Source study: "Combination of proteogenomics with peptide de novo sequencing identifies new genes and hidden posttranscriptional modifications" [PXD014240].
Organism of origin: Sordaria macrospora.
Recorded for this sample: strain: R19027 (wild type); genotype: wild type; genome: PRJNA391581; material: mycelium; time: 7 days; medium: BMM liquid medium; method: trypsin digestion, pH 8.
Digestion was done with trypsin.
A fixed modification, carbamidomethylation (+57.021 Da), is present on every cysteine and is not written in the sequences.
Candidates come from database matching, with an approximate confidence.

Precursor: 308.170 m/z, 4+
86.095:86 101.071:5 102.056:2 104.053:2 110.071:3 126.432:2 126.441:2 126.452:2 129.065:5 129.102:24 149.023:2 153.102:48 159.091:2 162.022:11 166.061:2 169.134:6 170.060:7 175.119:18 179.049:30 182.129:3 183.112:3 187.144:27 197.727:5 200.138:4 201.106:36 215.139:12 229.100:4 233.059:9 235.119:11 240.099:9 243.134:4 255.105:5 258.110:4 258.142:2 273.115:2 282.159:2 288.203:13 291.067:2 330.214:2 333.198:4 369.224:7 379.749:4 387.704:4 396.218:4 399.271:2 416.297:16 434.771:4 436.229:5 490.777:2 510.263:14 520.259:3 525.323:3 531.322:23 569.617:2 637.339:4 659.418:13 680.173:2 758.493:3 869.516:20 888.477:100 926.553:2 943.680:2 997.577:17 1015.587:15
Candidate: LPMPHERPPR (99%)
Mods: none
Formula: C54H88N18O13S
Matched intensity: 37%
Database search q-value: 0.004
Protein match: Translation machinery-associated protein 20 (SMACR_03761, A0A8S8ZH57)
Position in protein: 125-134
Species: Sordaria macrospora
Neutral mass: 1228.651 Da
Explained peaks:
- 175.119: y1 +R
- 369.224: y3 +PP
- 525.323: y4 +R
- 396.218: y6²⁺ +HE
- 888.477: y7 +P
- 510.263: y8²⁺ +M
- 637.339: y5-NH3
- 387.704: y6-NH3²⁺
- 436.229: y7-NH3²⁺
- 520.259: internal-PHER
- 86.095: Imm-L/I
- 102.056: Imm-E
- 104.053: Imm-M
- 110.071: Imm-H
Likely also present: TLEQVKDKIR, charge 4, m/z 308.19; its peaks: b2 215.139, y2 288.203, y3 416.297, y4 531.322, y5 659.418, y8 1015.587